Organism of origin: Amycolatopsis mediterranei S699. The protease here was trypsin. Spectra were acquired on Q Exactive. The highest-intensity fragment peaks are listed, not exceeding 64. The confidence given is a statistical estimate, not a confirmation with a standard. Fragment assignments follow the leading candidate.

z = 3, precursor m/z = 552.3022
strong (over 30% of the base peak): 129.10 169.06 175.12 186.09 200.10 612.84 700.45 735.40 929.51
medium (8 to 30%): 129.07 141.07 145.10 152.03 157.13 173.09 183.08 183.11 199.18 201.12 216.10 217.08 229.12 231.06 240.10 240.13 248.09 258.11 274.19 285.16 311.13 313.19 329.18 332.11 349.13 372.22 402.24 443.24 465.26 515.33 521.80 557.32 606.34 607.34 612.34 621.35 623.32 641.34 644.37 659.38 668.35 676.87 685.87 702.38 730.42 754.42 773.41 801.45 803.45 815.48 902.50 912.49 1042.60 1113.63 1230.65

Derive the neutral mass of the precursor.
Taking the proton mass 1.00728 off the m/z and then multiplying by 3 gives 1653.885 Da.

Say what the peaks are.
{"175.12": "y1 +R", "274.19": "y2 +V", "402.24": "y3 +Q", "515.33": "y4 +L", "700.45": "y6 +GK", "815.48": "y7 +D", "929.51": "y8 +N", "465.26": "y8 2+", "1042.60": "y9 +I", "521.80": "y9 2+", "1113.63": "y10 +A", "557.32": "y10 2+", "621.35": "y11 2+ +Q", "685.87": "y12 2+ +E", "735.40": "y13 2+ +V", "186.09": "b2 +GQ", "285.16": "b3 +V", "912.49": "y8-NH3", "612.34": "y11-H2O 2+", "612.84": "y11-NH3 2+", "676.87": "y12-H2O 2+", "169.06": "b2-NH3", "201.12": "internal VE-CO", "229.12": "internal VE", "240.10": "internal EQ-H2O", "258.11": "internal EQ"}

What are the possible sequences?
* GQVEQAINDGKLQVR | 0.99
Looks chimeric with: AQIISGAITVSDKPQK, charge 3, m/z 552.65; its peaks: b2 200.10, b3 313.19, y3 372.22, y6 702.38, y7 801.45, y8 902.50